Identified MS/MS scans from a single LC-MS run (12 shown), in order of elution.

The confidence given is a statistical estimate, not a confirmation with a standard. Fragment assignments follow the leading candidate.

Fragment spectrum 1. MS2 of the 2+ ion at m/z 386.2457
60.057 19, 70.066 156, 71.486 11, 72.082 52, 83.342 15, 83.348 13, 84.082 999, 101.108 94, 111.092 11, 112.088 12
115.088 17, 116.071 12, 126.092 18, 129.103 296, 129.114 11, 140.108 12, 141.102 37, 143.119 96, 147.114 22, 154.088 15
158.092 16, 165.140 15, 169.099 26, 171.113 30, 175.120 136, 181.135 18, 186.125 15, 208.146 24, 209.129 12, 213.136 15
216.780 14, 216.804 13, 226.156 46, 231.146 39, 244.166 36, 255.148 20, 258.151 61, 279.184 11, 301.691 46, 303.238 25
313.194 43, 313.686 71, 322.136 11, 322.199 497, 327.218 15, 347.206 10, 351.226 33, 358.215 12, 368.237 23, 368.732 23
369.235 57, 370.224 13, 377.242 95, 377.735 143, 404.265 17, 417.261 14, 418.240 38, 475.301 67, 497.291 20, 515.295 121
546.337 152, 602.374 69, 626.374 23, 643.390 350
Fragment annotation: y1+ +K = 147.11 | y3+ +TR = 404.27 | y4+ +A = 475.30 | y5+ +A = 546.34 | y6+ +P = 643.39 | y6++ = 322.20 | b2+ +KP = 226.16 | b6++ = 313.19 | y1-H2O+ = 129.10 | y6-NH3++ = 313.69 | b2-H2O+ = 208.15 | b2-NH3+ = 209.13 | b3-H2O+ = 279.18 | a1+ = 101.11 | precursor-H2O++ = 377.24 | precursor-NH3++ = 377.74 | internal-PA-CO = 141.10 | internal-PA = 169.10 | P immonium = 70.07 | K-NH3 immonium = 84.08 | R-NH3 immonium = 112.09 | R immonium = 129.11
Assignment: KPAATRK, 0.95
Backbone bonds with an ion: 5 of 6; Stretches of unproven order: T5-R6

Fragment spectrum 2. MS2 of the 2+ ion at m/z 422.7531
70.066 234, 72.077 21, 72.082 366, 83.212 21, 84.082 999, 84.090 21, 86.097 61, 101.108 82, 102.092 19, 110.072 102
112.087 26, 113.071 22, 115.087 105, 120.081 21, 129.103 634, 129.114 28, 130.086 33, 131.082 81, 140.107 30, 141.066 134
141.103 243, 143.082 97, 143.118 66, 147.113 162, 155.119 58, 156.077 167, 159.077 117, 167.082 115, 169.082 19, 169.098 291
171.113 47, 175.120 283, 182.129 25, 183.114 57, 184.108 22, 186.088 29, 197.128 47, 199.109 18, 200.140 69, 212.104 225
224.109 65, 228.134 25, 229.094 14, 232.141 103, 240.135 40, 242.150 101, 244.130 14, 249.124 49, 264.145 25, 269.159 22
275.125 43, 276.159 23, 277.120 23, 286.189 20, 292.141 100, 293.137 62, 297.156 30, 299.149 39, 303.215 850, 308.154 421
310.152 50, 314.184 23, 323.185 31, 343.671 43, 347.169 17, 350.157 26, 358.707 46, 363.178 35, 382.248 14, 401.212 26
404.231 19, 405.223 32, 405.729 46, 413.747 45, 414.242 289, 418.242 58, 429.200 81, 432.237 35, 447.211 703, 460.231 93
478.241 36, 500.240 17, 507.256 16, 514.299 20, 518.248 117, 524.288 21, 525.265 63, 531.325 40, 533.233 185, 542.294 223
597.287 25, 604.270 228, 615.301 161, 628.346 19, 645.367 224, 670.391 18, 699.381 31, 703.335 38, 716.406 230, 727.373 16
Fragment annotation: y1+ +R = 175.12 | y2+ +K = 303.22 | y3+ +D = 418.24 | y4+ +L = 531.33 | y5+ +N = 645.37 | y5++ = 323.19 | y6+ +A = 716.41 | y6++ = 358.71 | b2+ +KA = 200.14 | b3+ +N = 314.18 | b5+ +LD = 542.29 | b6+ +K = 670.39 | y3-NH3+ = 401.21 | y4-NH3+ = 514.30 | y5-NH3+ = 628.35 | y6-NH3+ = 699.38 | b2-H2O+ = 182.13 | b2-NH3+ = 183.11 | b3-NH3+ = 297.16 | b5-H2O+ = 524.29 | b5-NH3+ = 525.27 | a1+ = 101.11 | a3+ = 286.19 | precursor-H2O++ = 413.75 | precursor-NH3++ = 414.24 | K-NH3 immonium = 84.08 | L/I immonium = 86.10 | R-NH3 immonium = 112.09 | R immonium = 129.11
Assignment: KANLDKR, 0.99
Backbone bonds with an ion: 6 of 6; Species: Homo sapiens; Stretches of unproven order: none
Probable co-eluting peptide: ASAPAPGHH (2+, m/z 422.71): y1+ = 156.08 | b2+ = 159.08 | y2+ = 293.14 | y3+ = 350.16 | y4+ = 447.21 | y5+ = 518.25 | y6+ = 615.30

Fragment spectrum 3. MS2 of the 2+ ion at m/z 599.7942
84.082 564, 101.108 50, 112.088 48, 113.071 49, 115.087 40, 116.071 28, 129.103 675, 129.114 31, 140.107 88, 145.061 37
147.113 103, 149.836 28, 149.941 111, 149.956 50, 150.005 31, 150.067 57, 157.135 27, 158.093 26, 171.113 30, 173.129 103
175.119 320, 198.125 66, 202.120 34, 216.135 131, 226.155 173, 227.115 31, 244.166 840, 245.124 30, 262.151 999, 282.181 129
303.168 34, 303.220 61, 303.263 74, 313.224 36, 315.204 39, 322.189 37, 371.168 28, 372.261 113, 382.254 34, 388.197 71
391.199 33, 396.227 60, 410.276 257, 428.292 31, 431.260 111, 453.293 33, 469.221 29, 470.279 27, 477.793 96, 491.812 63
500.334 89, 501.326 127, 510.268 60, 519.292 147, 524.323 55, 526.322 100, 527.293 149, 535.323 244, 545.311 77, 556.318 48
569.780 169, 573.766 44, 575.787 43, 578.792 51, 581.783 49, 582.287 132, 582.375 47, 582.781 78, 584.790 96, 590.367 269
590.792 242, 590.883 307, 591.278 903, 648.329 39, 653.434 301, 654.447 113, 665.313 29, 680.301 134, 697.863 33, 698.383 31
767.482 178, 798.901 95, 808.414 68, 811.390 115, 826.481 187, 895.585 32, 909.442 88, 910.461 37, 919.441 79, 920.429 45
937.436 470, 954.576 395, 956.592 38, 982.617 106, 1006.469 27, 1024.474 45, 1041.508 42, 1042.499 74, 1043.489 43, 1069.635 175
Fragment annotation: y1+ +R = 175.12 | y2+ +S = 262.15 | y3+ +E = 391.20 | y4+ +K = 519.29 | y5+ +E = 648.33 | y6+ +Y = 811.39 | b2+ +SG = 145.06 | b4+ +SR = 388.20 | b6+ +YE = 680.30 | b8+ +KE = 937.44 | b8++ = 469.22 | b9+ +S = 1024.47 | y1-NH3+ = 158.09 | y2-NH3+ = 245.12 | b4-NH3+ = 371.17 | b8-H2O+ = 919.44 | b8-NH3+ = 920.43 | b9-H2O+ = 1006.47 | a8+ = 909.44 | precursor-H2O++ = 590.79 | precursor-NH3++ = 591.28 | K-NH3 immonium = 84.08 | K immonium = 101.11 | R-NH3 immonium = 112.09 | R immonium = 129.11
Assignment: SGSRYEKESR, 0.99
Backbone bonds with an ion: 7 of 9; Species: Homo sapiens; Stretches of unproven order: S1-G2, S3-R4

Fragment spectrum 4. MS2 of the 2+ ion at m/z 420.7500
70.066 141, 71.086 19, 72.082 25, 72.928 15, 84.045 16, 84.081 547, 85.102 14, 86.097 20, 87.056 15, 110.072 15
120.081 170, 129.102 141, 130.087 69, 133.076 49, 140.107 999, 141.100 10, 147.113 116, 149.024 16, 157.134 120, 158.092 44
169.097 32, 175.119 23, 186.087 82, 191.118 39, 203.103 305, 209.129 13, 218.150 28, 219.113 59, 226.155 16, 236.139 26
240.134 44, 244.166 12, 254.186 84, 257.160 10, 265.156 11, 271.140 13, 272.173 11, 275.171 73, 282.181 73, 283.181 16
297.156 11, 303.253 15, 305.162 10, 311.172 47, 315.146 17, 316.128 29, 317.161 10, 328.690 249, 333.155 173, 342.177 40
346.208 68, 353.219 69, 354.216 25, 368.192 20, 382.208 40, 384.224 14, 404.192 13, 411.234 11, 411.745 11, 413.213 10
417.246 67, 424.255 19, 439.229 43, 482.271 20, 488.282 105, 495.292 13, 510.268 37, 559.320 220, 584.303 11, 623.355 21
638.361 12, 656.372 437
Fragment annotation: y1+ +K = 147.11 | y2+ +Q = 275.17 | y3+ +A = 346.21 | y4+ +A = 417.25 | y4++ = 209.13 | b4+ = 424.26 | b5+ +A = 495.29 | y1-H2O+ = 129.10 | y1-NH3+ = 130.09 | y2-H2O+ = 257.16 | precursor-H2O++ = 411.75 | P immonium = 70.07 | Q-NH3 immonium = 84.05 | K-NH3 immonium = 84.08
Assignment: TKPPAAQK, 0.90
Backbone bonds with an ion: 4 of 7; Species: Homo sapiens; Stretches of unproven order: T1-P4

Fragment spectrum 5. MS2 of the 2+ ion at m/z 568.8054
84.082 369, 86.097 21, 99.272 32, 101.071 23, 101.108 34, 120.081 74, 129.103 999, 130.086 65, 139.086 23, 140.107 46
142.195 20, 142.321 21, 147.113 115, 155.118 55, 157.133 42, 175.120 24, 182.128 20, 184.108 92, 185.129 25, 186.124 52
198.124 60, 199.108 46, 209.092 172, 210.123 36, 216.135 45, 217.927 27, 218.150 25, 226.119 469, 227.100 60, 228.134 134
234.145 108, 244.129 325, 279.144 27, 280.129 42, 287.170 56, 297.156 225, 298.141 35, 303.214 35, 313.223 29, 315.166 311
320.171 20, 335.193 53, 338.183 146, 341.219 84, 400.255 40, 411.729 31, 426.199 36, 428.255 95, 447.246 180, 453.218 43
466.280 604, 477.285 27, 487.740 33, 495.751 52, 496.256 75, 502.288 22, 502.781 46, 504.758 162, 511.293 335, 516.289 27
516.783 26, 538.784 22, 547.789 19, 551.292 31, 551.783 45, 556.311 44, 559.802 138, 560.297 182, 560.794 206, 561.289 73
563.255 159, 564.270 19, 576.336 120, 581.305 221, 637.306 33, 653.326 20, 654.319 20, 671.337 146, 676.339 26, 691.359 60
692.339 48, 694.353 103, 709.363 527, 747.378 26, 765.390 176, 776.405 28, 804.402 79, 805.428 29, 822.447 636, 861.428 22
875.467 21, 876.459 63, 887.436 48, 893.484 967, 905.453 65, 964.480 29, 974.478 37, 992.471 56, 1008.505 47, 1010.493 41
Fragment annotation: y1+ +K = 147.11 | y2+ +R = 303.21 | y3+ +Y = 466.28 | y4+ +D = 581.31 | y5+ +Q = 709.36 | y6+ +L = 822.45 | y6++ = 411.73 | y7+ +A = 893.48 | y7++ = 447.25 | y8++ +K = 511.29 | b2+ +DK = 244.13 | b3+ +A = 315.17 | b4+ +L = 428.26 | b5+ +Q = 556.31 | b6+ +D = 671.34 | b8++ +YR = 495.75 | y1-H2O+ = 129.10 | y1-NH3+ = 130.09 | y5-H2O+ = 691.36 | y5-NH3+ = 692.34 | y6-NH3+ = 805.43 | y7-H2O+ = 875.47 | y7-NH3+ = 876.46 | y8-H2O++ = 502.29 | y8-NH3++ = 502.78 | b2-H2O+ = 226.12 | b2-NH3+ = 227.10 | b3-H2O+ = 297.16 | b3-NH3+ = 298.14 | b6-H2O+ = 653.33 | a2+ = 216.14 | a3+ = 287.17 | a4+ = 400.26 | precursor-H2O++ = 559.80 | precursor-NH3++ = 560.30 | internal-AL-CO = 157.13 | internal-AL = 185.13 | internal-KAL = 313.22 | internal-YR = 320.17 | internal-QDYR = 563.26 | K-NH3 immonium = 84.08 | L/I immonium = 86.10 | Q immonium = 101.07 | K immonium = 101.11 | precursor-NH3++ M+1 = 560.79
Assignment: DKALQDYRK, 0.99
Backbone bonds with an ion: 8 of 8; Species: Homo sapiens; Stretches of unproven order: none

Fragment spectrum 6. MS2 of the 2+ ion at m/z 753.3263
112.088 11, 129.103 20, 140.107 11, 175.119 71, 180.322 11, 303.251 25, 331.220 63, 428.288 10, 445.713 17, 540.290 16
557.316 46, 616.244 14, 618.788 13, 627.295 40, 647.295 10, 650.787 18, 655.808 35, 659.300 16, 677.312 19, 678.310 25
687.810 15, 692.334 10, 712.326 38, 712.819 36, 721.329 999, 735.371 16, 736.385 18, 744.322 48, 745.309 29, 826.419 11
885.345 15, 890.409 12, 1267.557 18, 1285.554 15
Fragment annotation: y1+ +R = 175.12 | y2+ +R = 331.22 | y4+ +PE = 557.32 | y7+ +GM(ox)E = 890.41 | y7++ = 445.71 | y12++ = 659.30 | y13++ +G = 687.81 | b7+ = 616.24 | y4-NH3+ = 540.29 | y7-CH4SO+ = 826.42 | y12-CH4SO++ = 627.30 | y12-NH3++ = 650.79 | y13-CH4SO++ = 655.81 | b10-CH4SO+ = 885.35 | precursor-CH4SO++ = 721.33 | precursor-H2O++ = 744.32 | R-NH3 immonium = 112.09
Assignment: MGPSGGEGM(ox)EPERR, 0.90
Backbone bonds with an ion: 6 of 13; Species: Homo sapiens; Stretches of unproven order: P3-E7, G8-E10, P11-E12

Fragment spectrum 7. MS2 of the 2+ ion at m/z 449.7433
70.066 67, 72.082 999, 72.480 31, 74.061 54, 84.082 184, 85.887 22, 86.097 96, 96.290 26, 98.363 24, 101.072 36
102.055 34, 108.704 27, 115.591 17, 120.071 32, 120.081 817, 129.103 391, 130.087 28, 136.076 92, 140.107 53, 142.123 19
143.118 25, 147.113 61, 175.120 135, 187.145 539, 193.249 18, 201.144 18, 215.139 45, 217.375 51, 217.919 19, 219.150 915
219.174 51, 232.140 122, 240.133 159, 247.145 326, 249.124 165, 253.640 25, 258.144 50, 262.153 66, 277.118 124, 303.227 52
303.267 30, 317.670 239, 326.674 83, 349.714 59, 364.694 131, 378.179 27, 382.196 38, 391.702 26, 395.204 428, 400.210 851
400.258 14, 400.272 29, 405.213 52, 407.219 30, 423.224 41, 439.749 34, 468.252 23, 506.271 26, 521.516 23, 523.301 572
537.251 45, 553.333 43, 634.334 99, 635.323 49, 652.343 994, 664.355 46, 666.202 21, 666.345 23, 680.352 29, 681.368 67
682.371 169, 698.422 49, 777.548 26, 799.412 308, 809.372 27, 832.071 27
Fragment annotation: y1+ +R = 175.12 | y2+ +G = 232.14 | y3+ +Y = 395.20 | y4+ +K = 523.30 | y4++ = 262.15 | y5+ +E = 652.34 | y5++ = 326.67 | y6+ +F = 799.41 | y6++ = 400.21 | b2+ +VF = 247.15 | y3-NH3+ = 378.18 | y4-NH3+ = 506.27 | y4-NH3++ = 253.64 | y5-H2O+ = 634.33 | y5-H2O++ = 317.67 | a2+ = 219.15 | internal-EK-H2O = 240.13 | internal-FE-CO = 249.12 | internal-EK = 258.14 | internal-FE = 277.12 | internal-FEK = 405.21 | V immonium = 72.08 | K-NH3 immonium = 84.08 | E immonium = 102.06 | F immonium = 120.08 | Y immonium = 136.08
Assignment: VFEKYGR, 0.99
Backbone bonds with an ion: 6 of 6; Stretches of unproven order: none

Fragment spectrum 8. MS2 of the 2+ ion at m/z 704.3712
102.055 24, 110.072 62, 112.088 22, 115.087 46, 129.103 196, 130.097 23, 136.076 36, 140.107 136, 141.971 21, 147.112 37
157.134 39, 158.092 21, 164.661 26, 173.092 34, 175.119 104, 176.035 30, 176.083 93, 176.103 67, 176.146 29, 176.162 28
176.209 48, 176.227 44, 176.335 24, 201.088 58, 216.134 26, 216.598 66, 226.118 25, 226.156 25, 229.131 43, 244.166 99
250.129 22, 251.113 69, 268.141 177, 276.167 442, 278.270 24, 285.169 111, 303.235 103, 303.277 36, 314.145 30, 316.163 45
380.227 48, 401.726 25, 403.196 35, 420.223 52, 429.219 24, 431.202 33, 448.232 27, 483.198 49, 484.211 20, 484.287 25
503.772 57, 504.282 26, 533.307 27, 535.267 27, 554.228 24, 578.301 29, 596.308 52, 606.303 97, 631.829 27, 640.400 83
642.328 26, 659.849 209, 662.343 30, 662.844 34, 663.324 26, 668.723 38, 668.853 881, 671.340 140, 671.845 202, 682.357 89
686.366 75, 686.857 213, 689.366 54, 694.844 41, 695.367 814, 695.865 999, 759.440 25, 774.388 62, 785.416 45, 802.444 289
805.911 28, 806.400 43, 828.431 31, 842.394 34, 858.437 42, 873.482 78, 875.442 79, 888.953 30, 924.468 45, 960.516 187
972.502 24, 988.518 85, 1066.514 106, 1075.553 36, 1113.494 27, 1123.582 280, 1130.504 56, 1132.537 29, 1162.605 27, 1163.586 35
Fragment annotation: y4+ = 420.22 | y5+ +L = 533.31 | y8+ +PAT = 802.44 | y8++ = 401.73 | y9+ +A = 873.48 | y10+ +S = 960.52 | y11+ +Y = 1123.58 | b2+ +QR = 285.17 | b3+ +Y = 448.23 | b4+ +S = 535.27 | b5+ +A = 606.30 | b7+ +PA = 774.39 | b8+ +T = 875.44 | b9+ +L = 988.52 | b10+ +S = 1075.55 | b12++ +SR = 659.85 | y2-NH3+ = 229.13 | y3-NH3+ = 316.16 | y4-NH3+ = 403.20 | y8-NH3+ = 785.42 | y12-NH3++ = 631.83 | b2-NH3+ = 268.14 | b3-NH3+ = 431.20 | b8-H2O++ = 429.22 | precursor-H2O++ = 695.37 | precursor-NH3++ = 695.87 | internal-AT = 173.09 | R-NH3 immonium = 112.09 | Y immonium = 136.08
Assignment: QRYSAPATLSSRA, 0.99
Backbone bonds with an ion: 9 of 12; Species: Homo sapiens; Stretches of unproven order: Q1-R2, P6-A7, S11-R12

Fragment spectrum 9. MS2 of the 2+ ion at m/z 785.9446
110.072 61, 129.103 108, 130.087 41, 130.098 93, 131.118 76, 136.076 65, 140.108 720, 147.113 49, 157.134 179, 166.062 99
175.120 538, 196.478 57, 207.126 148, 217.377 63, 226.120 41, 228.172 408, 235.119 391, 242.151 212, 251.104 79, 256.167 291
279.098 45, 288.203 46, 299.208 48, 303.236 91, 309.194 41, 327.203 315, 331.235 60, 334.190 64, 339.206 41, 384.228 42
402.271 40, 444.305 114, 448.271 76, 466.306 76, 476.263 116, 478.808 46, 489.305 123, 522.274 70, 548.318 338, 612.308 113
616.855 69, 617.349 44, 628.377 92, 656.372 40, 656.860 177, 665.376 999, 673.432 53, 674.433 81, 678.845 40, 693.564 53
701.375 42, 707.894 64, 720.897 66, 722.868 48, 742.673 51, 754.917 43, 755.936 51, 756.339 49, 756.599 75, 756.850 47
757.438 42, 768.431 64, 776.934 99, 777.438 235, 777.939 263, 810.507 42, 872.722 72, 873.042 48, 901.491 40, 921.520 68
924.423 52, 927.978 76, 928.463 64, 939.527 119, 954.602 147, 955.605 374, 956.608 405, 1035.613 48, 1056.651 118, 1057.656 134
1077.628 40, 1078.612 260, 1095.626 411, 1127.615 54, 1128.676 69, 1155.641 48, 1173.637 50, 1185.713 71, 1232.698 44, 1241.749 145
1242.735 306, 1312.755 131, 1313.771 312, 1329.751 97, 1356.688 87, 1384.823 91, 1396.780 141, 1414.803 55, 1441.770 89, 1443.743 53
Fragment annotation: y1+ +R = 175.12 | y3+ +IR = 444.31 | y6+ +SPE = 757.44 | y9+ +PQL = 1095.63 | y9++ = 548.32 | y10+ +H = 1232.70 | y10++ = 616.86 | y11+ +P = 1329.75 | y11++ = 665.38 | b2+ +LQ = 242.15 | b3+ +P = 339.21 | b4+ +H = 476.26 | b6+ +PQ = 701.38 | b8+ +LS = 901.49 | b12+ = 1396.78 | y9-H2O+ = 1077.63 | y9-NH3+ = 1078.61 | y11-H2O++ = 656.37 | y11-NH3++ = 656.86 | y12-NH3++ = 720.90 | a4+ = 448.27 | precursor-H2O++ = 776.93 | precursor-NH3++ = 777.44 | H immonium = 110.07 | precursor-NH3++ M+1 = 777.94
Assignment: LQPHPQLSPEIRR, 0.99
Backbone bonds with an ion: 8 of 12; Species: Homo sapiens; Stretches of unproven order: L1-Q2, P5-Q6, P9-E10, I11-R12

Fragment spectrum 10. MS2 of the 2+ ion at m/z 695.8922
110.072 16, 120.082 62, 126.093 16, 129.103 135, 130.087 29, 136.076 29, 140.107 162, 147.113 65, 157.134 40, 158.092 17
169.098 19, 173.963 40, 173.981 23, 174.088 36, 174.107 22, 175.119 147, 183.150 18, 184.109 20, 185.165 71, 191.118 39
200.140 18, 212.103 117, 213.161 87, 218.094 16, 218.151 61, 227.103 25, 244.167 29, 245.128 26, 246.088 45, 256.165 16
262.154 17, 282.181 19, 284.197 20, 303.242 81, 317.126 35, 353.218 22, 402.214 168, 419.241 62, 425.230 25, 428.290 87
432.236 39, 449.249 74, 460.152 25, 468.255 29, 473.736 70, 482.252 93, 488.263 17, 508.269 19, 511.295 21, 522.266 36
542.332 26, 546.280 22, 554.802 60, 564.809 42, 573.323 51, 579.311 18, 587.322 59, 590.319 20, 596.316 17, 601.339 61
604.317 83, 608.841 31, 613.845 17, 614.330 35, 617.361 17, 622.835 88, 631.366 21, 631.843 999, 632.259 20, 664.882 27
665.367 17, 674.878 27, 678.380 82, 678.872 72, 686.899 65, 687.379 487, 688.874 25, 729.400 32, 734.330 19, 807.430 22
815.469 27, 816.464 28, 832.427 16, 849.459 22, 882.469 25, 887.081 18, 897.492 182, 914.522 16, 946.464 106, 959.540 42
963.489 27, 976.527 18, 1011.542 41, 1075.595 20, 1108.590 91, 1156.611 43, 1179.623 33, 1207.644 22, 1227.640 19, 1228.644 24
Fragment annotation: y1+ +K = 147.11 | y2+ +A = 218.15 | y4+ +PL = 428.29 | y5+ +N = 542.33 | y8+ +NFR = 959.54 | b4+ = 432.24 | b5+ +N = 546.28 | b7+ +FR = 849.46 | b7++ = 425.23 | b8+ +N = 963.49 | b8++ = 482.25 | b10++ +PL = 587.32 | b11++ +A = 622.84 | y1-H2O+ = 129.10 | y1-NH3+ = 130.09 | y2-H2O+ = 200.14 | y11-NH3++ = 613.85 | b7-NH3+ = 832.43 | b8-NH3+ = 946.46 | b8-NH3++ = 473.74 | b9-NH3++ = 522.27 | b10-NH3+ = 1156.61 | b11-NH3+ = 1227.64 | b11-NH3++ = 614.33 | a2+ = 191.12 | precursor-NH3++ = 687.38 | internal-PLA = 282.18 | F immonium = 120.08 | b11-NH3+ M+1 = 1228.64
Assignment: FAGRNFRNPLAK, 0.99
Backbone bonds with an ion: 6 of 11; Species: Homo sapiens; Stretches of unproven order: F1-R4, F6-R7, P9-L10

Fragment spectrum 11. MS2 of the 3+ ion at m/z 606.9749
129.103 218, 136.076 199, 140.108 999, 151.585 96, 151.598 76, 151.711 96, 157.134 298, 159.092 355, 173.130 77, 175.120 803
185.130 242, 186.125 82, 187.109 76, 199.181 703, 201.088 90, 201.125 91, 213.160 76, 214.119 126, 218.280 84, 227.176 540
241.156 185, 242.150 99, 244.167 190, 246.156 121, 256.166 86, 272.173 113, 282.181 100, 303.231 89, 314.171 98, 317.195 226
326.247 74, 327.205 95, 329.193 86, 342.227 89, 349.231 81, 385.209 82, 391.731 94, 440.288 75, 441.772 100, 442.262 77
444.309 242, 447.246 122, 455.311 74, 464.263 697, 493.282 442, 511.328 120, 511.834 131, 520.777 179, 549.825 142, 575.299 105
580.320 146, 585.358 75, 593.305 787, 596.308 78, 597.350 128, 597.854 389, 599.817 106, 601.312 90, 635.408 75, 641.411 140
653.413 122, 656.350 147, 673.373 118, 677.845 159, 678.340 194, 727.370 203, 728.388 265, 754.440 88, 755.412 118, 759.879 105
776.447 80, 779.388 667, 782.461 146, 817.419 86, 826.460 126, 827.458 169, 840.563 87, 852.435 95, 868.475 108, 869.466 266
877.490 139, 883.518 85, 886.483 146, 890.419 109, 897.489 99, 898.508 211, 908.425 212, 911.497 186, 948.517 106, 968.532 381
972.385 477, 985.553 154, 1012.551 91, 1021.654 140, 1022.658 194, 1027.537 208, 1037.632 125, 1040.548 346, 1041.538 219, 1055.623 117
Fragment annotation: y1+ +R = 175.12 | y2+ +A = 246.16 | y3+ +A = 317.20 | y4+ +F = 464.26 | y5+ +E = 593.31 | y6+ +W = 779.39 | y7+ +E = 908.43 | b2+ +GK = 186.13 | b3+ +R = 342.23 | b4+ +L = 455.31 | b6+ +PT = 653.41 | b6++ = 327.21 | b7+ +E = 782.46 | b7++ = 391.73 | b8+ +E = 911.50 | b9+ +E = 1040.55 | b9++ = 520.78 | b11++ +WE = 678.34 | y5-H2O+ = 575.30 | y7-H2O+ = 890.42 | b6-H2O+ = 635.41 | b8-H2O++ = 447.25 | a9+ = 1012.55 | W immonium = 159.09
Assignment: GKRLPTEEEWEFAAR, 0.99
Backbone bonds with an ion: 12 of 14; Species: Homo sapiens; Stretches of unproven order: G1-K2, P5-T6
Probable co-eluting peptide: LIVNVNDLRR (2+, m/z 606.36): b2+ = 227.18 | b3+ = 326.25 | b4+ = 440.29 | y3+ = 444.31 | y5+ = 673.37 | y8+ = 985.55

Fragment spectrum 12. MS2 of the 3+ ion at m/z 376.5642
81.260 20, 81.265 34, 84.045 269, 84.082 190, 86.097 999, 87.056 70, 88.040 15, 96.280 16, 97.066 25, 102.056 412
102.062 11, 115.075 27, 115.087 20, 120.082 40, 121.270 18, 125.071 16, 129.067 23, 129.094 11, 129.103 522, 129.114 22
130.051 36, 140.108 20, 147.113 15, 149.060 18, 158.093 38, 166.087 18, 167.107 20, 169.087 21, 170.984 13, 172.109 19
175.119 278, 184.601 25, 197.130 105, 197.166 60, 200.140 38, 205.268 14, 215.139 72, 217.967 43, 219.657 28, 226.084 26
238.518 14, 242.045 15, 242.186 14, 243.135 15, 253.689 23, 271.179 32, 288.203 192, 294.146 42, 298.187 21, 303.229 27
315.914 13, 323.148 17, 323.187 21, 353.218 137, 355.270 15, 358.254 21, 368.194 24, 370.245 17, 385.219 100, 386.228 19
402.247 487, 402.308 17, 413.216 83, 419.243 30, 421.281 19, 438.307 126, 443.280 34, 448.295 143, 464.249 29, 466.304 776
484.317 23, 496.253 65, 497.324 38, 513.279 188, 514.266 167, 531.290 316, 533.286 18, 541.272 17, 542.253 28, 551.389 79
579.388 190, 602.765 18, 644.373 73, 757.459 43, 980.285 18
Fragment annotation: y1+ +R = 175.12 | y2+ +L = 288.20 | y3+ +N = 402.25 | y4+ +E = 531.29 | y5+ +L = 644.37 | y6+ +I = 757.46 | y7++ +K = 443.28 | b2+ +EI = 243.14 | b4+ +KI = 484.32 | y1-NH3+ = 158.09 | y2-NH3+ = 271.18 | y3-NH3+ = 385.22 | y4-H2O+ = 513.28 | y4-NH3+ = 514.27 | b3-H2O+ = 353.22 | b4-H2O+ = 466.30 | b5-H2O+ = 579.39 | a1+ = 102.06 | a2+ = 215.14 | internal-IK = 242.19 | internal-IKI = 355.27 | E-H2O immonium = 84.05 | K-NH3 immonium = 84.08 | L/I immonium = 86.10 | N immonium = 87.06 | R immonium = 129.11
Assignment: EIKILENLR, 0.99
Backbone bonds with an ion: 7 of 8; Stretches of unproven order: E1-I2

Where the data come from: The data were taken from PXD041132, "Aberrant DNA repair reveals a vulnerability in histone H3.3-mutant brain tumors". The sample material stems from Homo sapiens. Sample conditions: strain: U2OS; material: cells (histone gel bands from total extract). The protease used was trypsin. MS/MS on Q Exactive HF, fragmentation by HCD.